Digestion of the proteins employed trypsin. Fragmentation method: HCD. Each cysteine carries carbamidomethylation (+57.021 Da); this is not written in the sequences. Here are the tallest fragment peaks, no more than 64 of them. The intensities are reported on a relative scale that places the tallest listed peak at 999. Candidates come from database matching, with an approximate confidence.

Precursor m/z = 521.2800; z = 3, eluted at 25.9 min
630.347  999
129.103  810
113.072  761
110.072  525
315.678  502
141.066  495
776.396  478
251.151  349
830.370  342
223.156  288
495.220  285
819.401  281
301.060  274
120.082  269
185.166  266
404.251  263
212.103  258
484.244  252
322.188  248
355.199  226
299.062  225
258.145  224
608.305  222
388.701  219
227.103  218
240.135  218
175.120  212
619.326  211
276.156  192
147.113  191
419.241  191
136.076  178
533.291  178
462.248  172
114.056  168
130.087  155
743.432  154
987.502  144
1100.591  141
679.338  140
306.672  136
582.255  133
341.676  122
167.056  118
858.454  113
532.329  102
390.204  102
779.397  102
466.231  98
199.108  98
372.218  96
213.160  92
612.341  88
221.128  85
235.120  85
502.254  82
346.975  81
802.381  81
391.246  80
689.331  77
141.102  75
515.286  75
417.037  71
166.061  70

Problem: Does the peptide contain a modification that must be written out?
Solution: Affirmative: carbamylation on the N-terminus.

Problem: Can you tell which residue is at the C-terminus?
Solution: Lysine, written K.

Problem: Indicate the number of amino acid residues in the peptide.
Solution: 13 amino acid residues.

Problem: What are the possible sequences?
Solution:
#1 [Carbamyl]-PALHIEDLPEKEK (99%)

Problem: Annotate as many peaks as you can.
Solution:
110.072  imm. H
113.072  a1
129.103  y1-H2O
130.087  y1-NH3
141.066  b1
147.113  y1
199.108  internal-PE-CO
212.103  b2
223.156  internal-LH-CO
227.103  internal-PE
251.151  internal-LH
258.145  y2-H2O
276.156  y2
306.672  y5-H2O²⁺
315.678  y5²⁺
322.188  internal-ALH
355.199  internal-PEK
372.218  y6²⁺
404.251  y3
462.248  b4
484.244  internal-PEKE
495.220  internal-HIED
515.286  y4-H2O
533.291  y4
612.341  y5-H2O
619.326  y10²⁺
630.347  y5
743.432  y6
819.401  b7
858.454  y7
987.502  y8
1100.591  y9

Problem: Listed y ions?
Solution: y1, y2, y3, y4, y5, y6, y7, y8, y9 and y10.

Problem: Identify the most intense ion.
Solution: The ion y5 gives the peak at m/z 630.347; it corresponds to the last 5 residues (PEKEK), charge 1+.